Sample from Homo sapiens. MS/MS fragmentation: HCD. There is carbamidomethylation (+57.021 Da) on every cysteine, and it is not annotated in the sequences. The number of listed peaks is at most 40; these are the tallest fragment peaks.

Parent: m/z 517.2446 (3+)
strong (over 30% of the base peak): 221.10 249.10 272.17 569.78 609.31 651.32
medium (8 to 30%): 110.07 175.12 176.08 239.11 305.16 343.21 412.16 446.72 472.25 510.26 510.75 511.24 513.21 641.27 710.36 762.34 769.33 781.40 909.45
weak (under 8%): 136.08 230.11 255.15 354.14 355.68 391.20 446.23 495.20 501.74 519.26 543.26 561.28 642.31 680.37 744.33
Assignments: y1 = 175.12 | y2 = 272.17 | y3 = 343.21 | y4 = 472.25 | y5 = 609.31 | y5²⁺ = 305.16 | y6 = 710.36 | y6²⁺ = 355.68 | y7 = 781.40 | y7²⁺ = 391.20 | y8 = 909.45 | y9²⁺ = 519.26 | y10²⁺ = 569.78 | y11²⁺ = 651.32 | b2 = 249.10 | b3 = 412.16 | b4 = 513.21 | b5 = 641.27 | b6 = 769.33 | y2-NH3 = 255.15 | y8-H2O²⁺ = 446.23 | y8-NH3²⁺ = 446.72 | y9-H2O²⁺ = 510.26 | y9-NH3²⁺ = 510.75 | y10-NH3²⁺ = 561.28 | y11-H2O²⁺ = 642.31 | b4-H2O = 495.20 | a2 = 221.10 | precursor-H2O³⁺ = 511.24 | int TQ = 230.11 | int TH = 239.11 | imm(H) = 110.07 | imm(Y) = 136.08
Possible sequences:
1. [Gln->pyro-Glu]-QHYTQQATHEAPR: 0.99
Chemical formula: C66H96N22O22
Error: +3.2 ppm
Share of listed intensity explained: 92%
Bonds covered: 11 of 12
Precursor neutral mass: 1548.712 Da
Residues the ladder does not order: Q1-H2